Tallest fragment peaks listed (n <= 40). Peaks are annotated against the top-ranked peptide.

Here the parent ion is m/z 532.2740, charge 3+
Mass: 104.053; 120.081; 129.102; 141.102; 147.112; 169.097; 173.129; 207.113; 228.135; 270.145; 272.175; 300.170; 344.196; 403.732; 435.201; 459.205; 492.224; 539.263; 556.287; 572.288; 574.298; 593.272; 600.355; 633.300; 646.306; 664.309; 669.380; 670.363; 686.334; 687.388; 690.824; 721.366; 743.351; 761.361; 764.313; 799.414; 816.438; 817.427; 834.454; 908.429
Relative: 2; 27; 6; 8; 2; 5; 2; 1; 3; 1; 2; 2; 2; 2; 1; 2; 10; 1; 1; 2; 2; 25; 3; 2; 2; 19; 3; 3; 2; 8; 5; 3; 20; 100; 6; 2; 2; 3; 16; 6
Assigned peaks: 147.112: y1; 435.201: y3; 492.224: y4; 593.272: y5; 664.309: y6; 761.361: y7; 908.429: y8; 600.355: b5; 687.388: b6; 344.196: b6^2; 834.454: b7; 129.102: y1-H2O; 743.351: y7-H2O; 669.380: b6-H2O; 670.363: b6-NH3; 816.438: b7-H2O; 817.427: b7-NH3; 141.102: int(PA-CO); 169.097: int(PA); 228.135: int(LN); 270.145: int(PAT); 104.053: imm M; 120.081: imm F
Likeliest peptide: MKLNISFPATGC[+57.0215]QK [0.99]
Modifications: carbamidomethylation on C12
Calculated mass: 1593.8007 Da
Bond coverage: 8 of 13
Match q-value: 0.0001
Protein's organism: Homo sapiens
Observed mass: 1593.800 Da
Residues whose order the peaks leave open: M1-I5, C12-Q13

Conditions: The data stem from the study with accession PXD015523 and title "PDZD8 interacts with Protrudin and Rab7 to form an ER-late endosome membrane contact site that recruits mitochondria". Species: Homo sapiens. Sample conditions: strain: HCT116; material: cells; treatment: DSP crosslinking; extract: immunoprecipitation, on-bead tryptic digest. Proteins were cut into peptides with trypsin. Source instrument: Q Exactive Plus. Peaks come from MaxQuant's processed lists, in which most multiply charged fragments are given as 1+.